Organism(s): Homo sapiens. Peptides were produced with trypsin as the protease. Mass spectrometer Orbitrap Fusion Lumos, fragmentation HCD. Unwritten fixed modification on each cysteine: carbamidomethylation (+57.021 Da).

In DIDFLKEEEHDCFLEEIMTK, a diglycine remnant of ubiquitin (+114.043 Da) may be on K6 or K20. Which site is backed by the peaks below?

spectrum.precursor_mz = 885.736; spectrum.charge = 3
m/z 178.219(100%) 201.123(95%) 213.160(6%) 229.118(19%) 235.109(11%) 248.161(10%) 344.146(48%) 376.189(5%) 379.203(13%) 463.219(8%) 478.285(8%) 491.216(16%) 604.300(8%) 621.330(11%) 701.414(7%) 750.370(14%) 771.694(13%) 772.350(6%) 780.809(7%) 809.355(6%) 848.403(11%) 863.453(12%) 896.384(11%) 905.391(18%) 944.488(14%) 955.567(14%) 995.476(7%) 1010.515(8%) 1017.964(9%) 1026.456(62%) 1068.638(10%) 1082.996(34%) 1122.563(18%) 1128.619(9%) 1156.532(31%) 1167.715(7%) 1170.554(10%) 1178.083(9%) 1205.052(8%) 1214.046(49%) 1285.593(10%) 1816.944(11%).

The site is K6: DIDFLK[+114.0429]EEEHDCFLEEIMTK. K6 fits y3 at 379.203, y6 at 750.370 and y14++ at 905.391; the alternative, K20, fails to.

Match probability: 99%
Ions assigned: 248.16 is y2 | 379.20 is y3 | 621.33 is y5 | 750.37 is y6 | 863.45 is y7 | 1010.52 is y8 | 1170.55 is y9 | 1285.59 is y10 | 905.39 is y14++ | 1026.46 is y15++ | 1083.00 is y16++ | 1156.53 is y17++ | 1214.05 is y18++ | 229.12 is b2 | 344.15 is b3 | 491.22 is b4 | 604.30 is b5 | 896.38 is y14-H2O++ | 1205.05 is y18-H2O++ | 201.12 is a2 | 463.22 is a4 | 376.19 is IDF internal